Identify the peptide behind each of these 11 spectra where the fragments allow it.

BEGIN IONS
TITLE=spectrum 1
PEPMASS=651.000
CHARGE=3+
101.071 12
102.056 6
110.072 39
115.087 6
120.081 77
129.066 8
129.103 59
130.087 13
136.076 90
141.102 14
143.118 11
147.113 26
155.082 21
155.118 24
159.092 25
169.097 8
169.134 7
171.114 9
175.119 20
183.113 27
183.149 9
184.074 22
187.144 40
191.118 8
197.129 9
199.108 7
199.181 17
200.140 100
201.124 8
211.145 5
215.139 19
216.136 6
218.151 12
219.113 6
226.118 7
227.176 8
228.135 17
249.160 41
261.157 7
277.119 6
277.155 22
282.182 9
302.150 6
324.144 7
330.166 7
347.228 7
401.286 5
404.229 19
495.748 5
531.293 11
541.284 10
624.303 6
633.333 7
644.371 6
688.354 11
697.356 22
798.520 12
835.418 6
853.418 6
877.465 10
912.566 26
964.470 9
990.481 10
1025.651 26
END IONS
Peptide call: NITLDPGFKEFFHWAK picked at isotope +1
Estimated probability: 0.90
Competing matches: N(+0.98)ITLDPGFKEFFHWAK (confidence 0.10)
The extra dalton could be deamidation or an isotope peak.
Modifications: none
Protein match: Phosphoserine phosphatase (NCU06554, Q1K8F2)
Organism: Neurospora crassa
Observed mass: 1949.978 Da (M+1 peak)
Annotation for the first candidate: y1 147.113; y2 218.151; y3 404.229; y4 541.284; y5 688.354; y6 835.418; y7 964.470; y11^2+ 697.356; b2 228.135; y1-H2O 129.103; y1-NH3 130.087; y2-NH3 201.124; y14-NH3^2+ 853.418; a2 200.140; internal-PGF 302.150; internal-TLD 330.166; imm E 102.056; imm H 110.072; imm F 120.081; imm W 159.092

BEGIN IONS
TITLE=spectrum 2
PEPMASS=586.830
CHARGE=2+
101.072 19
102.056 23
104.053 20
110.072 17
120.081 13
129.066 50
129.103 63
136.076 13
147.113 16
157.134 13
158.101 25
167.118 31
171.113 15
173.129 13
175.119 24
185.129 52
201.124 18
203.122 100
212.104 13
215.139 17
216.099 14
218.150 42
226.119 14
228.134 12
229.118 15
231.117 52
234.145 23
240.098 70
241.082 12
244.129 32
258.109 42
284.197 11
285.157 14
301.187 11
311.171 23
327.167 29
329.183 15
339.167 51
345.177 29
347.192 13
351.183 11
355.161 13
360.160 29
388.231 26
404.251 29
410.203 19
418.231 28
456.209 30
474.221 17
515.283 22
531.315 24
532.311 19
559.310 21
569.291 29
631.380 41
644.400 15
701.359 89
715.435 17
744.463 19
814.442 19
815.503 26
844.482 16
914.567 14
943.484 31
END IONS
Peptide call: no peptide assigned
Observed mass: 1171.645 Da

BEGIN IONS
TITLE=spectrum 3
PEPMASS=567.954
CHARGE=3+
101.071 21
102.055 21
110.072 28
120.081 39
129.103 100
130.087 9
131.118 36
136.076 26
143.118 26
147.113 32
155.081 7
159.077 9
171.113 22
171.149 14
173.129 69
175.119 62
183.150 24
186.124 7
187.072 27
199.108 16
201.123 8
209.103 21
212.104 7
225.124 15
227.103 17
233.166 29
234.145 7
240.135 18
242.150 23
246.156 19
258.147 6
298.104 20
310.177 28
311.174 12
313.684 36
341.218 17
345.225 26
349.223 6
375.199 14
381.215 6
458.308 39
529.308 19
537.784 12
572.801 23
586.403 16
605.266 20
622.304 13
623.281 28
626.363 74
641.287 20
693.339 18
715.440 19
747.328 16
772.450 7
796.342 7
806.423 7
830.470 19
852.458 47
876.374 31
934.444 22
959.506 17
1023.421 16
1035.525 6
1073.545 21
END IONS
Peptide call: IQEGEANEDEKIVAR picked at isotope +1
Estimated probability: 0.99
Modifications: none
Protein match: T-complex protein 1 subunit alpha (NCU04448, Q7RWB8)
Organism: Neurospora crassa
Observed mass: 1700.840 Da (M+1 peak)
Annotation: y1 175.119; y2 246.156; y3 345.225; y4 458.308; y5 586.403; y6 715.440; y7 830.470; y8 959.506; y10^2+ 572.801; b2 242.150; y6-H2O^2+ 349.223; b2-NH3 225.124; imm Q 101.071; imm E 102.055

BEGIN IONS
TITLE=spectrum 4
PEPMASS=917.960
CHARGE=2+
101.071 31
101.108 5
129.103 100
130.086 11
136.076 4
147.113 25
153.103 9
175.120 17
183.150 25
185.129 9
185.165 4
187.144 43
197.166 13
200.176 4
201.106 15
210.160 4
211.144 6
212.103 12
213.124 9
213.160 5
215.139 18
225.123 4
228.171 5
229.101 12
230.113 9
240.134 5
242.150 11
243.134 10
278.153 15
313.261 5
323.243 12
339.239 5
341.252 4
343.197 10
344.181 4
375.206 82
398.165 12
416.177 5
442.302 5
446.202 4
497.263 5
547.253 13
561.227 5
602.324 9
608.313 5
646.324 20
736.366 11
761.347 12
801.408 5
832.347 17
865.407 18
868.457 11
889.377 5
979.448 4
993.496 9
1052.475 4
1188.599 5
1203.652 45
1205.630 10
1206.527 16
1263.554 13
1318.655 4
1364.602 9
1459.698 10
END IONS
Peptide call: KVLETGPGYQDVGDPMK picked at isotope +1
Estimated probability: 0.99
Modifications: none
Protein match: Anthranilate synthase component I (trp-2, F5HB18)
Organism: Neurospora crassa
Observed mass: 1833.905 Da (M+1 peak)
Annotation: y1 147.113; y2 278.153; y3 375.206; y5 547.253; y6 646.324; y7 761.347; y9 1052.475; y11 1206.527; y12 1263.554; y13 1364.602; b2 228.171; b3 341.252; b11 1188.599; b14 1459.698; y1-H2O 129.103; y1-NH3 130.086; b2-H2O 210.160; b2-NH3 211.144; b3-H2O 323.243; a1 101.108; a2 200.176; a3 313.261; internal-GPG 212.103; internal-LET 344.181; internal-PGYQ 446.202; internal-PGYQD 561.227; imm Q 101.071; imm Y 136.076

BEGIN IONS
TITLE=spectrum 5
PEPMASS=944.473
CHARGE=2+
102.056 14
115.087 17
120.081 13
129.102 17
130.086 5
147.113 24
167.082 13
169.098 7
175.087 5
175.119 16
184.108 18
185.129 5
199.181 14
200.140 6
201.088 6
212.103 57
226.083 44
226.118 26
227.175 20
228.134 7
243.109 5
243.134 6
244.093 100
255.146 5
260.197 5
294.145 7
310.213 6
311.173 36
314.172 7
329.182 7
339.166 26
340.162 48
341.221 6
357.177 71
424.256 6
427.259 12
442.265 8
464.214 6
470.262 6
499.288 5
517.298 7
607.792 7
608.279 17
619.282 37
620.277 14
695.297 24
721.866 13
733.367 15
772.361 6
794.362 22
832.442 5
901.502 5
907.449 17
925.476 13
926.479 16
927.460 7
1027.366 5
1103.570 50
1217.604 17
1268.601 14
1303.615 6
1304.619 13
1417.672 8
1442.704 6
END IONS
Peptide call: ENIILGAN(+0.98)NDVTDEQIK picked at isotope +1
Estimated probability: 0.45
Competing matches: ENIILGANN(+0.98)DVTDEQIK picked at isotope +1 (confidence 0.45)
Protein match: Multidrug resistance protein MDR (NCU07546, Q7RVS1)
Organism: Neurospora crassa
Observed mass: 1886.931 Da (M+1 peak)
Annotation for the first candidate: y1 147.113; y2 260.197; y4 517.298; y6 733.367; y7 832.442; y13 1417.672; b2 244.093; b3 357.177; b4 470.262; y1-H2O 129.102; y1-NH3 130.086; y4-H2O 499.288; b2-H2O 226.083; b3-H2O 339.166; a1 102.056; a3 329.182; a4 442.265; internal-NII 341.221

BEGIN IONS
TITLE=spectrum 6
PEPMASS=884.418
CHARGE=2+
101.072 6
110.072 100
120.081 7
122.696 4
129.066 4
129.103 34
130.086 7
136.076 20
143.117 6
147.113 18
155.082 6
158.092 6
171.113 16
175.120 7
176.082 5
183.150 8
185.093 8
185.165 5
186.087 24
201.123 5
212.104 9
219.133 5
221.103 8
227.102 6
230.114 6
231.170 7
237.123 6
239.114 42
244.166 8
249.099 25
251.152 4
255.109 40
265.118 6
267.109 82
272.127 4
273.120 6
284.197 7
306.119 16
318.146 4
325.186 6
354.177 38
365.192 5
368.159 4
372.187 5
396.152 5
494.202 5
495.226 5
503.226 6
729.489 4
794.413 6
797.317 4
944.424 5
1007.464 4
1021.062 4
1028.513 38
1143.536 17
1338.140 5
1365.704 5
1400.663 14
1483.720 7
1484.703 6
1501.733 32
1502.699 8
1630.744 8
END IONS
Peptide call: unknown
Observed mass: 1766.821 Da

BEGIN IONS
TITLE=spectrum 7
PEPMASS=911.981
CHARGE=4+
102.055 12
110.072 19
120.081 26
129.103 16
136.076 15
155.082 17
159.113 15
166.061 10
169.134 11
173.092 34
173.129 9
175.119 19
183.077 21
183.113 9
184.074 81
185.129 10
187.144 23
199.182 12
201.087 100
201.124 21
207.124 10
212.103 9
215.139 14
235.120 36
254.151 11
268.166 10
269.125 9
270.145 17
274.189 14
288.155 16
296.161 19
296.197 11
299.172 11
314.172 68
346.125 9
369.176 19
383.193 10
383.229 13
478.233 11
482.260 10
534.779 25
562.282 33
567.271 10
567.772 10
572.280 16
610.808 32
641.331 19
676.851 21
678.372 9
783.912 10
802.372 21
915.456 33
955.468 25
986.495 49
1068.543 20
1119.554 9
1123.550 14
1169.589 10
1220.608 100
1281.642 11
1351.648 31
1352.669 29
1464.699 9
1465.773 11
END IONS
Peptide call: EALLSVTIPERPGAFAELVNAIMPHAITEFSYR picked at isotope +2
Estimated probability: 0.70
Competing matches: EALLSVTIPERPGAFAELVN(+0.98)AIMPHAITEFSYR picked at isotope +1 (confidence 0.20)
The extra dalton could be deamidation or an isotope peak.
Protein match: Threonine dehydratase (NCU02450, V5IKK2)
Organism: Neurospora crassa
Observed mass: 3643.895 Da (M+2 peak)
Annotation for the first candidate: y1 175.119; y4 572.280; y6 802.372; y7 915.456; y8 986.495; y9 1123.550; y9^2+ 562.282; y10 1220.608; y10^2+ 610.808; y11 1351.648; b2 201.087; b3 314.172; b2-H2O 183.077; b3-H2O 296.161; a1 102.055; a2 173.092; internal-PG 155.082; internal-LS-CO 173.129; internal-LS-H2O 183.113; internal-AL 185.129; internal-TI-CO 187.144; internal-LS 201.124; internal-PH-CO 207.124; internal-TI 215.139; internal-PH 235.120; internal-SVT-H2O 270.145; internal-SVT 288.155; internal-NAI 299.172; imm H 110.072; imm F 120.081; imm Y 136.076

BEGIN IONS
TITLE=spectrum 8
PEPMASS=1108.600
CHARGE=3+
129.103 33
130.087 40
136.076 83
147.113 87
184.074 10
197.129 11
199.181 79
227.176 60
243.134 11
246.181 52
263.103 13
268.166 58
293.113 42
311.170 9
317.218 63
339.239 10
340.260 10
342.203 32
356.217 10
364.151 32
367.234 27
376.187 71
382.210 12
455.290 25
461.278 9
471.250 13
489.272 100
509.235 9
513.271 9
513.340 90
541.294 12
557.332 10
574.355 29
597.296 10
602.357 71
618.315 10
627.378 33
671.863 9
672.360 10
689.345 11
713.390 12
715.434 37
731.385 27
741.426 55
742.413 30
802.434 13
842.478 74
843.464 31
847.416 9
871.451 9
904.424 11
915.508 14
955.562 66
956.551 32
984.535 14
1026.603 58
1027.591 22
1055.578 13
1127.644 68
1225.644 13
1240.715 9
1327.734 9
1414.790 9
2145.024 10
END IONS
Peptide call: LIFDLLEASASTVIYEAASSLTALTNNPVAVK picked at isotope +2
Estimated probability: 0.99
Modifications: none
Protein match: Coatomer subunit beta (NCU04404, Q7RZ70)
Organism: Neurospora crassa
Observed mass: 3322.778 Da (M+2 peak)
Annotation: y1 147.113; y2 246.181; y3 317.218; y5 513.340; y6 627.378; y7 741.426; y8 842.478; y9 955.562; y10 1026.603; y11 1127.644; y12 1240.715; y14 1414.790; y17^2+ 843.464; b2 227.176; b4 489.272; b5 602.357; b6 715.434; b8 915.508; y1-H2O 129.103; y1-NH3 130.087; b9-H2O 984.535; b10-H2O 1055.578; a2 199.181; a4 461.278; internal-PV 197.129; internal-LE 243.134; internal-FD 263.103; internal-PVA 268.166; internal-YE 293.113; internal-NPV 311.170; internal-DLL 342.203; internal-LLE 356.217; internal-YEA 364.151; internal-PVAV 367.234; internal-IFD 376.187; internal-NPVA 382.210; imm Y 136.076

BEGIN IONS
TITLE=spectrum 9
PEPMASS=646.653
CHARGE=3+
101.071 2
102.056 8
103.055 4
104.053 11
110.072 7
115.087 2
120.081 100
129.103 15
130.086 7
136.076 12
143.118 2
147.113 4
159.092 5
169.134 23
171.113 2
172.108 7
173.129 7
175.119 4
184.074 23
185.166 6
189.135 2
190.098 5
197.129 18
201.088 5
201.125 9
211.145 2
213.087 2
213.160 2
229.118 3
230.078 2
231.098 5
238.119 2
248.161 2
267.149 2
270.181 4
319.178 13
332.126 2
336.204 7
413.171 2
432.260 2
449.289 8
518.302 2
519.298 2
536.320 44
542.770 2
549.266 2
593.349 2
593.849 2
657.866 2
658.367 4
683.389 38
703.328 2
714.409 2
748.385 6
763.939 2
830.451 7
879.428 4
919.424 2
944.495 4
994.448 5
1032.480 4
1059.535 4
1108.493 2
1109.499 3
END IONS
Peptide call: KLFETEMDNFFSLFR(+14.02)
Estimated probability: 0.90
Modifications: methylation on R15
Protein match: UTP--glucose-1-phosphate uridylyltransferase (NCU02797, Q7SEL5)
Organism: Neurospora crassa
Observed mass: 1936.937 Da
Annotation: y1 189.135; y2 336.204; y3 449.289; y4 536.320; y5 683.389; y6 830.451; y7 944.495; y8 1059.535; b4 518.302; b6 748.385; b7 879.428; b8 994.448; b9 1108.493; y1-NH3 172.108; y2-NH3 319.178; y3-NH3 432.260; y4-NH3 519.298; internal-SL-CO 173.129; internal-SL 201.125; internal-ET-H2O 213.087; internal-DN 230.078; internal-ET 231.098; imm E 102.056; imm M 104.053; imm F 120.081; b9 13C 1109.499

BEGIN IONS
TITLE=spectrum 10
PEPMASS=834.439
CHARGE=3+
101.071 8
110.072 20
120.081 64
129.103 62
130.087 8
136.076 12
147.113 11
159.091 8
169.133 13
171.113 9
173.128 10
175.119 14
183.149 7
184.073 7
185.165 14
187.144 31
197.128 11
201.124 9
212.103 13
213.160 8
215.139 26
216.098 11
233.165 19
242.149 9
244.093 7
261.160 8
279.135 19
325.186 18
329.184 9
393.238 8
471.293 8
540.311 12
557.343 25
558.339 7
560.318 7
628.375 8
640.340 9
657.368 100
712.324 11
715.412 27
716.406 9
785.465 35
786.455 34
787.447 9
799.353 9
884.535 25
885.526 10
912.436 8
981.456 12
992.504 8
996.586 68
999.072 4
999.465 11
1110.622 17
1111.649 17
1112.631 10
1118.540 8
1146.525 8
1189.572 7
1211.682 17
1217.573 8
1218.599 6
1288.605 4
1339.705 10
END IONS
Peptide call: DDRPVESLSFAATNLVKPGLQSR picked at isotope +1
Estimated probability: 0.60
Competing matches: DDRPVESLSFAATN(+0.98)LVKPGLQSR (confidence 0.40)
The extra dalton could be deamidation or an isotope peak.
Protein match: NADPH oxidase regulator NoxR (nor-1, Q7SBV8)
Organism: Neurospora crassa
Observed mass: 2500.295 Da (M+1 peak)
Annotation for the first candidate: y1 175.119; y5 560.318; y6 657.368; y6^2+ 329.184; y7 785.465; y7^2+ 393.238; y8 884.535; y10 1111.649; b6 712.324; b7 799.353; b8 912.436; b9 999.465; b10 1146.525; b11 1217.573; b12 1288.605; y6-NH3 640.340; b9-H2O 981.456; a10 1118.540; a11 1189.572; imm Q 101.071; imm F 120.081

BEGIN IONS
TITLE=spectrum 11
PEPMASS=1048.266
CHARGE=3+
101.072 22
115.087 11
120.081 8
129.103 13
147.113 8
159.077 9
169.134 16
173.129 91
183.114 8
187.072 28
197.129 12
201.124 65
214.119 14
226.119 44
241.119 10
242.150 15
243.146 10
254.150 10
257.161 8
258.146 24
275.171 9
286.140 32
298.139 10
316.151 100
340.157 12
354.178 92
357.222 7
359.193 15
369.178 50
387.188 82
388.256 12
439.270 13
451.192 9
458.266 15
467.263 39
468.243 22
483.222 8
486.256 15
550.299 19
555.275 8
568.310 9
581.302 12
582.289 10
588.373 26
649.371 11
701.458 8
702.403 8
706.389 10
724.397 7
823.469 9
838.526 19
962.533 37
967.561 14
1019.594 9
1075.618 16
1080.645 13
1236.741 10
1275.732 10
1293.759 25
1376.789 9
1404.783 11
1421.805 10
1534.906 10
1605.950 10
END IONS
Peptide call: TVDAVNPQQITVGVLALQGGVIEHISLLQK picked at isotope +2
Estimated probability: 0.95
Modifications: none
Protein match: glutaminase (pdx-2, Q1K8F5)
Organism: Neurospora crassa
Observed mass: 3141.776 Da (M+2 peak)
Annotation: y1 147.113; y2 275.171; y3 388.256; y5 588.373; y6 701.458; y7 838.526; y8 967.561; y9 1080.645; y11 1236.741; y12 1293.759; y13 1421.805; y14 1534.906; y15 1605.950; b2 201.124; b3 316.151; b4 387.188; b5 486.256; y1-H2O 129.103; y2-H2O 257.161; y2-NH3 258.146; y12-H2O 1275.732; y13-NH3 1404.783; y13-H2O^2+ 702.403; b2-H2O 183.114; b3-H2O 298.139; b4-H2O 369.178; b5-H2O 468.243; b6-H2O 582.289; a2 173.129; a4 359.193; a5 458.266; internal-DA-CO 159.077; internal-DA 187.072; internal-VN 214.119; internal-PQ 226.119; internal-QI 242.150; internal-VDA 286.140; internal-PQQ 354.178; internal-PQQI 467.263; internal-PQQIT 568.310; imm Q 101.072

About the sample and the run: Sample origin: Neurospora crassa. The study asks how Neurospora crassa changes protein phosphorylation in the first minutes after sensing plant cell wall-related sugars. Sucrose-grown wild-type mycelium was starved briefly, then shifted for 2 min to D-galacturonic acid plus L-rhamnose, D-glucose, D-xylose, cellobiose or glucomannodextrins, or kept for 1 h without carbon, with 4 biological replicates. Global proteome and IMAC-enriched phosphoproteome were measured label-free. Conditions of this sample: strain: FGSC 2489; genotype: wild type; medium: Vogel's salts, pre-grown on 2% sucrose; treatment: D-galacturonic acid + L-rhamnose; dose: 1 mM each; time: 2 minute. Digestion enzyme: trypsin. The spectra were recorded on Q Exactive.